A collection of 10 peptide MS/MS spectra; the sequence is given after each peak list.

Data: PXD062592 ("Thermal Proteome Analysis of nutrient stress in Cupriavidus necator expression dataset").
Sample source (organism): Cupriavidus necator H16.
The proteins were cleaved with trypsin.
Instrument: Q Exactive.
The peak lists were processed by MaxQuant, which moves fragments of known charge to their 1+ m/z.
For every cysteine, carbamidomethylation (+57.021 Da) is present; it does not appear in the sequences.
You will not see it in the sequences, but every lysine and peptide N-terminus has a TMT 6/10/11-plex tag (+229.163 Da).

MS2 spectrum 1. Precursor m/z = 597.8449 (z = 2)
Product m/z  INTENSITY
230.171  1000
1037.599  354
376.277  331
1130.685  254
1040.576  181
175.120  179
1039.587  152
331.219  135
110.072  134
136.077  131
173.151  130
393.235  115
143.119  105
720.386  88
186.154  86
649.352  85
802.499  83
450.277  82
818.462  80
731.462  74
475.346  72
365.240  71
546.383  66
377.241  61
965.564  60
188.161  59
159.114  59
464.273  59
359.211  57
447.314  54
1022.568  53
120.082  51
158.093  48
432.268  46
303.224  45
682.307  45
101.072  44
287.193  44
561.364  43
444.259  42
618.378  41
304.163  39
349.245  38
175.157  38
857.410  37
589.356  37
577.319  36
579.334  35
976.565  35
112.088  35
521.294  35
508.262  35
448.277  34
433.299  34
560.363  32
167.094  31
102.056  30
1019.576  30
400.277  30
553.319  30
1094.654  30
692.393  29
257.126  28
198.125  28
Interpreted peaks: y1 +K (376.277), y2 +A (447.314), y3 +N (561.364), y4 +G (618.378), y6 +AE (818.462), b1 +F (377.241), b2 +A (448.277), b3 +E (577.319), a1 (349.245), imm(E) (102.056), imm(F) (120.082), whole tag (230.171)
Putative peptide: FAEGNAK
Est. probability: 90%
Mods: only the fixed ones
Theoretical neutral mass: 1193.6810 Da
Error: -4.8 ppm

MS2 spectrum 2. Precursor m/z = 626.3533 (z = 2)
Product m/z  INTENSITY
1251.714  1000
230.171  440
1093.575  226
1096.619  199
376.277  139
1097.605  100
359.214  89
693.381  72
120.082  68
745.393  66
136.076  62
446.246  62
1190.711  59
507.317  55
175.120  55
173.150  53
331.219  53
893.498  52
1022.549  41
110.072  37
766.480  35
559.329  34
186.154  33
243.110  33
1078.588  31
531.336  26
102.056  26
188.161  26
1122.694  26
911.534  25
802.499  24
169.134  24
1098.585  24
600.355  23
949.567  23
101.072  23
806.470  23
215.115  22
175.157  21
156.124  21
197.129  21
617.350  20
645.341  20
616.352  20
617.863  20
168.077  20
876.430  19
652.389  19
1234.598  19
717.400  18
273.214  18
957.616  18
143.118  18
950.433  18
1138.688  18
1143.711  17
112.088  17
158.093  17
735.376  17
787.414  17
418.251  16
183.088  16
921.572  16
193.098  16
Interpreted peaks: y1 +K (376.277), y2 +M (507.317), y4 +GE (693.381), y5 +I (806.470), y6 +S (893.498), b1 +E (359.214), b2 +S (446.246), b3 +I (559.329), b4 +G (616.352), b5 +E (745.393), b6 +M (876.430), a1 (331.219), a2 (418.251), a3 (531.336), a5 (717.400), precursor-H2O^2 (617.350), imm(E) (102.056), whole tag (230.171)
Putative peptide: ESIGEMK
Est. probability: 99%
Mods: only the fixed ones
Theoretical neutral mass: 1250.6946 Da
Error: -2.1 ppm

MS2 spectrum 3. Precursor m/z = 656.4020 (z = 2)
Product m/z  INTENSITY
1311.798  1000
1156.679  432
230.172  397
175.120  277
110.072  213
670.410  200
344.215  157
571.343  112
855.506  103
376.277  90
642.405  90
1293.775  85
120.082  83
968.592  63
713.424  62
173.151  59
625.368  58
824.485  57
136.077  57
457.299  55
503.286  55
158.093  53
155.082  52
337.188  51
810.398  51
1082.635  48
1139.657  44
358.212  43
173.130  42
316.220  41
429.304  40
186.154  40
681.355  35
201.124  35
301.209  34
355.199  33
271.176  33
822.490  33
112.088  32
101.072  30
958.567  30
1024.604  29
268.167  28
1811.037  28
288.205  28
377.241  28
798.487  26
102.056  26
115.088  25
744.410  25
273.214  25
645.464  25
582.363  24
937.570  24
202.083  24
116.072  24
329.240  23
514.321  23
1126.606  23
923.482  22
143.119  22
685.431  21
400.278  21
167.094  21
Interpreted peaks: y1 +R (175.120), y2 +I (288.205), y8 (798.487), y9 +G (855.506), y10 +L (968.592), b1 +N (344.215), b2 +L (457.299), b3 +G (514.321), b4 +G (571.343), b5 +V (670.410), b7 +PG (824.485), b8 +L (937.570), b9 +S (1024.604), y1-NH3 (158.093), y2-NH3 (271.176), y3-NH3 (358.212), y6-NH3 (625.368), a1 (316.220), a2 (429.304), precursor (1311.798), int(PGL) (268.167), int(PGLS) (355.199), imm(R-NH3) (112.088), whole tag (230.172)
Putative peptide: NLGGVPGLSIR
Est. probability: 99%
Mods: only the fixed ones
Theoretical neutral mass: 1310.7873 Da
Error: +1.6 ppm

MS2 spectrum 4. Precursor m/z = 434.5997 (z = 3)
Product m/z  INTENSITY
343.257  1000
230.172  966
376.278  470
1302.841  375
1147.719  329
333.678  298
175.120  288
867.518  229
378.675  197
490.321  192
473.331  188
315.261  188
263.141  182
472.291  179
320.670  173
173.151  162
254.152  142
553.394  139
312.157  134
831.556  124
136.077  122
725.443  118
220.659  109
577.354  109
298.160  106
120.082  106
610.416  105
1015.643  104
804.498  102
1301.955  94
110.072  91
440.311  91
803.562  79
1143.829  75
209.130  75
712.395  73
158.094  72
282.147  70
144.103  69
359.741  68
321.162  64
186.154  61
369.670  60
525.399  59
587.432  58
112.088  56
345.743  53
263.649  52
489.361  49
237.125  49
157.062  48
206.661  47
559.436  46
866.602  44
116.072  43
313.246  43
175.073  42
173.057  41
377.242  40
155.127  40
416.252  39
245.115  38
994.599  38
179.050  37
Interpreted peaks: y1 +K (376.278), y2 +N (490.321), y3 +S (577.354), b1 +L (343.257), b2 +P (440.311), b3 +L (553.394), b4 +G (610.416), b5 +D (725.443), a1 (315.261), a3 (525.399), whole tag (230.172)
Putative peptide: LPLGDSNK
Est. probability: 99%
Mods: only the fixed ones
Theoretical neutral mass: 1300.7756 Da
Error: +1.2 ppm

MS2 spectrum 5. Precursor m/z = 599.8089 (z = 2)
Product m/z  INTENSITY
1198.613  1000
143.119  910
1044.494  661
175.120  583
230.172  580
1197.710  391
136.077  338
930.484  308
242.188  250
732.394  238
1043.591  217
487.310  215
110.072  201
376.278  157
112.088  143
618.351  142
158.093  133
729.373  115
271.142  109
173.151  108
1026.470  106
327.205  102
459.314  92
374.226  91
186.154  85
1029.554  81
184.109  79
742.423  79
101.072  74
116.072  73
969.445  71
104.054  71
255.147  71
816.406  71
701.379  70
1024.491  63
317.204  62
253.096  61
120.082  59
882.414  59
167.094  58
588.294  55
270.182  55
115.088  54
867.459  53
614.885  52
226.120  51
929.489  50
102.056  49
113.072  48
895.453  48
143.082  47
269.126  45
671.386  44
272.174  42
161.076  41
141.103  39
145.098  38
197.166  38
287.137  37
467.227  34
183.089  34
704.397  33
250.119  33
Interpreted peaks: y1 +R (175.120), y3 +YE (467.227), y7 (882.414), b1 +S (317.204), b2 +G (374.226), b3 +I (487.310), b4 +M (618.351), b5 +N (732.394), b6 +Y (895.453), b7 +E (1024.491), y1-NH3 (158.093), y2-NH3 (287.137), a3 (459.314), a5 (704.397), a6 (867.459), precursor (1198.613), imm(E) (102.056), imm(M) (104.054), imm(R-NH3) (112.088), imm(Y) (136.077), whole tag (230.172)
Putative peptide: SGIMNYER
Est. probability: 99%
Mods: only the fixed ones
Theoretical neutral mass: 1197.6015 Da
Error: +1.5 ppm

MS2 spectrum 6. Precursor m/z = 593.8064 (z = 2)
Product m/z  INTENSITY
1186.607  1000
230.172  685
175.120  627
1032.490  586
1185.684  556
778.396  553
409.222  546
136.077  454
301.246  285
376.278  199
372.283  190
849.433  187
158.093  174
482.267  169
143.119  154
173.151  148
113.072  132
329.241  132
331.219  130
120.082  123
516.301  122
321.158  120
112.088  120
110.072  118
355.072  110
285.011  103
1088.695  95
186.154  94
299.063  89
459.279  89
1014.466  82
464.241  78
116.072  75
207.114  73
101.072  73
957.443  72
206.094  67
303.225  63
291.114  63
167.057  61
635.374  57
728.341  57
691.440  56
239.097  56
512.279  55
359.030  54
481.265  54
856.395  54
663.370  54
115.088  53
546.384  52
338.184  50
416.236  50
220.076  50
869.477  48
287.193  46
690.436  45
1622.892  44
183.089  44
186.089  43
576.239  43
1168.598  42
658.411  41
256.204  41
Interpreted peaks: y1 +R (175.120), y2 +Y (338.184), y3 +A (409.222), y6 +GFD (728.341), y7 +Q (856.395), b1 +T (331.219), b2 +Q (459.279), b3 +G (516.301), b4 +F (663.370), b5 +D (778.396), b6 +A (849.433), y1-NH3 (158.093), y2-NH3 (321.158), a1 (303.225), a4 (635.374), precursor (1186.607), imm(Q) (101.072), imm(R-NH3) (112.088), imm(F) (120.082), imm(Y) (136.077), whole tag (230.172)
Putative peptide: TQGFDAYR
Est. probability: 99%
Mods: only the fixed ones
Theoretical neutral mass: 1185.5981 Da
Error: +0.1 ppm

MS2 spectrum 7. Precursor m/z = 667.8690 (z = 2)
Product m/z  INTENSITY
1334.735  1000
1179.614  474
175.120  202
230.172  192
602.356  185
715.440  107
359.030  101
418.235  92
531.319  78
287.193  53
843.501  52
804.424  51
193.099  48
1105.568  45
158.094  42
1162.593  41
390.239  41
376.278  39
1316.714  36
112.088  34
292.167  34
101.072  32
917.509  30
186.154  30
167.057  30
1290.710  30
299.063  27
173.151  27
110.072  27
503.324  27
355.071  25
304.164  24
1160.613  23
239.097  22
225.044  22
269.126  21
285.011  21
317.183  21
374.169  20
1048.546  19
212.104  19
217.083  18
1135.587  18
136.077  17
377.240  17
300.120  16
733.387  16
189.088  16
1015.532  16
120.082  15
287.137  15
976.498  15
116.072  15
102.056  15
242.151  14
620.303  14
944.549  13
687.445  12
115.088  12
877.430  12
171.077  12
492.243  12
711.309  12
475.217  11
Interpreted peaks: y1 +R (175.120), y2 +E (304.164), y4 +TS (492.243), y5 +Q (620.303), y6 +I (733.387), y7 +A (804.424), y8 +I (917.509), y9 +M (1048.546), b1 +G (287.193), b2 +M (418.235), b3 +I (531.319), b4 +A (602.356), b5 +I (715.440), b6 +Q (843.501), b7 +T (944.549), y1-NH3 (158.094), y2-NH3 (287.137), y3-NH3 (374.169), y4-NH3 (475.217), a2 (390.239), a3 (503.324), a5 (687.445), precursor (1334.735), imm(Q) (101.072), imm(E) (102.056), imm(R-NH3) (112.088), whole tag (230.172)
Putative peptide: GMIAIQTSER
Est. probability: 99%
Mods: only the fixed ones
Theoretical neutral mass: 1333.7227 Da
Error: +0.6 ppm

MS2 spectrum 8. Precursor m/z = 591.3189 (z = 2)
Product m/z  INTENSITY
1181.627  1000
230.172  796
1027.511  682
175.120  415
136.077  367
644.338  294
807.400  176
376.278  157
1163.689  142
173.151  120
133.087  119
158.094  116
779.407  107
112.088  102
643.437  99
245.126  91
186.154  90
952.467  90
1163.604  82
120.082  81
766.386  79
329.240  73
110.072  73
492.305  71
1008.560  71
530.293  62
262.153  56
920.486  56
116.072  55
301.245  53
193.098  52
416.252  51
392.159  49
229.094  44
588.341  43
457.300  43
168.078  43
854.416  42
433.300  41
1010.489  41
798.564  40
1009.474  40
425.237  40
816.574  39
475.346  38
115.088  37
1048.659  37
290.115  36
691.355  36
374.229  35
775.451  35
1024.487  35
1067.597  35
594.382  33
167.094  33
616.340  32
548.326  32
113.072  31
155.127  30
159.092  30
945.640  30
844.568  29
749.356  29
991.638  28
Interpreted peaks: y1 +R (175.120), y2 +S (262.153), y6 (766.386), b1 +W (416.252), b2 +N (530.293), b3 +N (644.338), b4 +Y (807.400), b5 +I (920.486), y1-NH3 (158.094), y2-NH3 (245.126), y6-NH3 (749.356), a3 (616.340), a4 (779.407), precursor (1181.627), int(NNY) (392.159), imm(R-NH3) (112.088), imm(Y) (136.077), imm(W) (159.092), whole tag (230.172)
Putative peptide: WNNYISR
Est. probability: 99%
Mods: only the fixed ones
Theoretical neutral mass: 1180.6192 Da
Error: +3.4 ppm

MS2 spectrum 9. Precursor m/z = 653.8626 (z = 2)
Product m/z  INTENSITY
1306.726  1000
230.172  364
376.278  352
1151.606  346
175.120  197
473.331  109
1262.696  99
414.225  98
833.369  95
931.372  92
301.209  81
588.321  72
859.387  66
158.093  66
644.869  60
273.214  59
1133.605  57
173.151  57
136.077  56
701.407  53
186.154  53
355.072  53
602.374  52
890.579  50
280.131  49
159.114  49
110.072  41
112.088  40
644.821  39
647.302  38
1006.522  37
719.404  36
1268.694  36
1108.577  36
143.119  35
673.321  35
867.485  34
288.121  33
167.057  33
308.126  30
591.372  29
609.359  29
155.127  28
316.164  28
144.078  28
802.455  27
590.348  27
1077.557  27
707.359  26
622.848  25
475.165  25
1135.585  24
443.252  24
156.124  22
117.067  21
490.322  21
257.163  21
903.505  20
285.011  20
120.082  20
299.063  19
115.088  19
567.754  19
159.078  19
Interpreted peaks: y1 +R (175.120), y7 (719.404), y10 +GTE (1006.522), b1 +A (301.209), b4 +GTE (588.321), b5 +L (701.407), b6 +T (802.455), b7 +T (903.505), y1-NH3 (158.093), y3-NH3 (316.164), a1 (273.214), precursor (1306.726), imm(R-NH3) (112.088), whole tag (230.172)
Putative peptide: AGTELTTAGTR
Est. probability: 99%
Mods: only the fixed ones
Theoretical neutral mass: 1305.7091 Da
Error: +1.2 ppm

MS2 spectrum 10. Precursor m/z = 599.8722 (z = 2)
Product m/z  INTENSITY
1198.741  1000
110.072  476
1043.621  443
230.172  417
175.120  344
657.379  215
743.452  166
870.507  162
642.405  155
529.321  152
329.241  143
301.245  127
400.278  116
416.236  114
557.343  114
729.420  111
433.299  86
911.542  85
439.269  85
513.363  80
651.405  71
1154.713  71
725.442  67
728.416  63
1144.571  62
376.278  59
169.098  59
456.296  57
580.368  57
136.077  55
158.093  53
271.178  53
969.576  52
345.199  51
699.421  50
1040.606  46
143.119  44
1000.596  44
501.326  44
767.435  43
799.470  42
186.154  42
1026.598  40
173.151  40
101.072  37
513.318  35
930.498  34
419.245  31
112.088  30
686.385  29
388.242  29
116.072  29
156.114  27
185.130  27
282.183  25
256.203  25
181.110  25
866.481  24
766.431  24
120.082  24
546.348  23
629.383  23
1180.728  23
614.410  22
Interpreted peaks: y1 +R (175.120), y4 +PAI (456.296), y5 +T (557.343), y6 +E (686.385), y7 +L (799.470), y8 +A (870.507), b1 +V (329.241), b2 +A (400.278), b3 +L (513.363), b4 +E (642.405), b5 +T (743.452), b7 +PA (911.542), y1-NH3 (158.093), y2-NH3 (271.178), y4-NH3 (439.269), b5-H2O (725.442), a1 (301.245), a4 (614.410), precursor (1198.741), int(PAI) (282.183), imm(R-NH3) (112.088), whole tag (230.172)
Putative peptide: VALETPAIR
Est. probability: 99%
Mods: only the fixed ones
Theoretical neutral mass: 1197.7284 Da
Error: +1.2 ppm